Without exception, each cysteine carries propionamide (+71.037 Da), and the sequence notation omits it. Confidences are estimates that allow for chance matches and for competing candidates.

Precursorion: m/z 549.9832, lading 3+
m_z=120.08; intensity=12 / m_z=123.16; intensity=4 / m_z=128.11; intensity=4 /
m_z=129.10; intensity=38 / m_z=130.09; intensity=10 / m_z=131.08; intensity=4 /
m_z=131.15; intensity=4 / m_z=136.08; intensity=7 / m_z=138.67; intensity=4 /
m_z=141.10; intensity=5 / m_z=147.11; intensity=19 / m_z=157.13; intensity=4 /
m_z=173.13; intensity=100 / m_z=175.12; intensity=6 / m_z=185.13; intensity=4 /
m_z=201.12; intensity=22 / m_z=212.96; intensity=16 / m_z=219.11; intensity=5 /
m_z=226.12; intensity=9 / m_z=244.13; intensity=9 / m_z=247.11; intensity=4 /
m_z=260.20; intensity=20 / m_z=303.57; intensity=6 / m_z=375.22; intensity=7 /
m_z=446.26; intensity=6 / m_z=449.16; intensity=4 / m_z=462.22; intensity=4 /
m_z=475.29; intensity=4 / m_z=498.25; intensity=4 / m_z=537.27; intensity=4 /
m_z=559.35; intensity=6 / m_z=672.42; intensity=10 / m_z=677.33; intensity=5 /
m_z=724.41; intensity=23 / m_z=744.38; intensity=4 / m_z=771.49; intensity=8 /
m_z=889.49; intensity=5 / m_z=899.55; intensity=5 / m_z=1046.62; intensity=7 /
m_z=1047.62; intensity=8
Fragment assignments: 147.11 -> y1+ | 260.20 -> y2+ | 375.22 -> y3+ | 446.26 -> y4+ | 559.35 -> y5+ | 672.42 -> y6+ | 771.49 -> y7+ | 899.55 -> y8+ | 1046.62 -> y9+ | 724.41 -> y13++ | 201.12 -> b2+ | 129.10 -> y1-H2O+ | 130.09 -> y1-NH3+ | 173.13 -> a2+ | 244.13 -> int DK | 120.08 -> Imm-F | 1047.62 -> y9+ 13C
First choice: SLSADKFQVLLADLK
Posterior probability: 99%
Modifications: none
Elemental formula: C75H126N18O23
Monoisotopic mass: 1646.9243 Da
Matched intensity: 72%
Backbone bonds with an ion: 10 of 14
Protein match: COMM domain-containing protein 4 (COMMD4, Q5E9V6)
Position in protein: 175-189
Organism: Bos taurus

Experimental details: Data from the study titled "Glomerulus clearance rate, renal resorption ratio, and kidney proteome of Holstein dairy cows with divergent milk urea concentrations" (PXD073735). The sample comes from Bos taurus. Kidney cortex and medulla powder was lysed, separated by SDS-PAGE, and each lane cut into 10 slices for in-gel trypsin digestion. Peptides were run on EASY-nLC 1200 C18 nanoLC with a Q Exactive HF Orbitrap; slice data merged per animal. Conditions of this sample: strain: German Holstein; material: kidney cortex and medulla; medium: total mixed ration, 15% crude protein. The sample was digested using trypsin. For these measurements the instrument was Q Exactive HF.